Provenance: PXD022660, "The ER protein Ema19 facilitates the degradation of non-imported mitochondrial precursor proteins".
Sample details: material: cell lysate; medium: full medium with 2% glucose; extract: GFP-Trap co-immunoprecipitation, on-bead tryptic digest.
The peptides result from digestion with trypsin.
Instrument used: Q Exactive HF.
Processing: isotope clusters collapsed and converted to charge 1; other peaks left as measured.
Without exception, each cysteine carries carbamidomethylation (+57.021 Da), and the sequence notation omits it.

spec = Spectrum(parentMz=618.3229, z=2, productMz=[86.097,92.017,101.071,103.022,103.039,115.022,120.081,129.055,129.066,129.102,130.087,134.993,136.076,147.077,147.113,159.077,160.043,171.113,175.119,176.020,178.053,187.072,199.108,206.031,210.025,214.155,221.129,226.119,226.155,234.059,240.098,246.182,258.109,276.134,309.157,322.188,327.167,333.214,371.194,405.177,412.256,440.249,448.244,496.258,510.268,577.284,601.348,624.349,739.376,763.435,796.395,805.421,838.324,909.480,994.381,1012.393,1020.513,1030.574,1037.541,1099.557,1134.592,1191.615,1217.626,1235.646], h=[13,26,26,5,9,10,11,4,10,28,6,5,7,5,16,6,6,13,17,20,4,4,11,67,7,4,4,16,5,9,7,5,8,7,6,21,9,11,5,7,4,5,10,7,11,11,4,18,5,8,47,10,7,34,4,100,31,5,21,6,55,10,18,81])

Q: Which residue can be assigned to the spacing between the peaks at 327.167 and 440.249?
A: The step is 113.082; leucine or isoleucine (L/I) has residue mass 113.084 and matches it.

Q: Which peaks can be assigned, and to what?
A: 175.119 y1 +R, 496.258 y4 +FSS, 624.349 y5 +K, 739.376 y6 +D, 796.395 y7 +G, 909.480 y8 +I, 1037.541 y9 +Q, 1134.592 y10 +P, 199.108 b2 +TP, 327.167 b3 +Q, 440.249 b4 +I, 1020.513 y9-NH3, 510.268 y9-H2O 2+, 309.157 b3-H2O, 171.113 a2, 412.256 a4, 1235.646 precursor, 86.097 imm L/I, 101.071 imm Q, 120.081 imm F

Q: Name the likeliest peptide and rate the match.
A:
  TPQIGDKFSSR (almost certain)

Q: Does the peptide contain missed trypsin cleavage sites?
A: Missed cleavage count: 1; located after K7.

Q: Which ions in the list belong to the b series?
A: b2, b3 and b4.